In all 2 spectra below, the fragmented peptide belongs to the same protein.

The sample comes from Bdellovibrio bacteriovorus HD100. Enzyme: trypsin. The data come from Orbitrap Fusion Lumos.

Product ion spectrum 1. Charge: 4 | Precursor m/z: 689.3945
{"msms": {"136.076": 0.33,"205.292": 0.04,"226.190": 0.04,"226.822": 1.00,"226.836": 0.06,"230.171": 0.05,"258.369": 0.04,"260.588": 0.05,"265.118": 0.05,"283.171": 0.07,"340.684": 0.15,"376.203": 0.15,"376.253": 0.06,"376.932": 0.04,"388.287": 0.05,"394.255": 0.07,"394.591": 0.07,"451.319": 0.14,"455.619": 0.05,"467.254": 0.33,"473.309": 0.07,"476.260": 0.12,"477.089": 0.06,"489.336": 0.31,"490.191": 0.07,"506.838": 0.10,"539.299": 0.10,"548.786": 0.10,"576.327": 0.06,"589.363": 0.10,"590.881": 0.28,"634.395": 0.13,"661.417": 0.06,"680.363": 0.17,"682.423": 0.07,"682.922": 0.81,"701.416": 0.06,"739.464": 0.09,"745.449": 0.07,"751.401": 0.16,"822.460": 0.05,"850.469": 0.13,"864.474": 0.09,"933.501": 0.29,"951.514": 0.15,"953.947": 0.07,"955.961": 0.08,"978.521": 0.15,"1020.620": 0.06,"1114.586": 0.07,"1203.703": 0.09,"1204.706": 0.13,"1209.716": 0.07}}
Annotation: 136.076 is imm(Y), 265.118 is internal TY, 394.255 is y5^3, 394.591 is y5^3+i, 451.319 is y1, 455.619 is y7^3, 506.838 is y3^2, 590.881 is y5^2, 634.395 is y6^2, 680.363 is b3, 682.922 is y7^2, 739.464 is y8^2, 751.401 is b4, 850.469 is b5, 933.501 is b6-H2O, 951.514 is b6, 1114.586 is b7
Proposed sequence: [+304.2071]-LM[+15.9949]DAVTYYLPSPAEK[+304.2071]K[+304.2071], high, 99%

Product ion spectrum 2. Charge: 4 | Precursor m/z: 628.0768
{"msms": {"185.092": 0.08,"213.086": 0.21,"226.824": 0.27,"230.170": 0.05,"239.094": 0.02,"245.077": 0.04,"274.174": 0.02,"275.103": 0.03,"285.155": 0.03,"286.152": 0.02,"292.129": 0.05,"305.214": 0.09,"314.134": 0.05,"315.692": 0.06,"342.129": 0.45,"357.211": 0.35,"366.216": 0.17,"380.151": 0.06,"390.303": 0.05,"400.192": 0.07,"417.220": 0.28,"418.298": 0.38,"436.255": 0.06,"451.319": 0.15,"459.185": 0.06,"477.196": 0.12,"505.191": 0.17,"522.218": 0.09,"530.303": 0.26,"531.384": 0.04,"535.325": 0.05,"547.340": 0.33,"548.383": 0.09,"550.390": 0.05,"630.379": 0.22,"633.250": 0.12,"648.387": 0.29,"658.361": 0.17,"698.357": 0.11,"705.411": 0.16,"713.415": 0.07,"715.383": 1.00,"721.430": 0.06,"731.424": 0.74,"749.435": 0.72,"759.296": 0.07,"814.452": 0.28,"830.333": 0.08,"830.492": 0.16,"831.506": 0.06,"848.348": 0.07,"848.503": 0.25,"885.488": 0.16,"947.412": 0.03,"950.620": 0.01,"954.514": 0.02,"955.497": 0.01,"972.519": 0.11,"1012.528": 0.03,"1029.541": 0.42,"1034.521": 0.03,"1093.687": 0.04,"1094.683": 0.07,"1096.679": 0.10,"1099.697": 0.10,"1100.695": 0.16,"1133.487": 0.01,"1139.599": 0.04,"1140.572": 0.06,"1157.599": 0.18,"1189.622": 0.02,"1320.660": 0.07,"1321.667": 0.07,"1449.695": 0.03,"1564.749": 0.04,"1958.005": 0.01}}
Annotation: 185.092 is internal PD-CO, 213.086 is internal PD, 245.077 is internal DE, 285.155 is internal VGQ, 286.152 is y2-NH3, 292.129 is internal YQ, 305.214 is cleaved tag, 342.129 is internal PDE, 390.303 is a1, 400.192 is y3-NH3, 417.220 is y3, 418.298 is b1, 505.191 is internal PDEY, 530.303 is y4, 547.340 is b2, 630.379 is b3-H2O, 633.250 is internal PDEYQ, 648.387 is b3, 658.361 is y5, 698.357 is y6-NH3, 715.383 is y6, 731.424 is b4-H2O, 749.435 is b4, 814.452 is y7, 830.492 is b5-H2O, 848.503 is b5, 885.488 is y8, 954.514 is y9-H2O, 955.497 is y9-NH3, 972.519 is y9, 1029.541 is y10, 1139.599 is y11-H2O, 1140.572 is y11-NH3, 1157.599 is y11, 1189.622 is b8, 1320.660 is y12, 1321.667 is y12+i, 1449.695 is y13
Proposed sequence: [+304.2071]-LETTVPDEYQGSAVGQINQR, high, 99%

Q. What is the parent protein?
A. Elongation factor G 2 (fusA2, Q6MP77).

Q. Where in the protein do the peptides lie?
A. LMDAVTYYLPSPAEKK (273-288), LETTVPDEYQGSAVGQINQR (610-629).

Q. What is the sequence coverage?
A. The protein has 702 residues and they cover 36 of them (5%).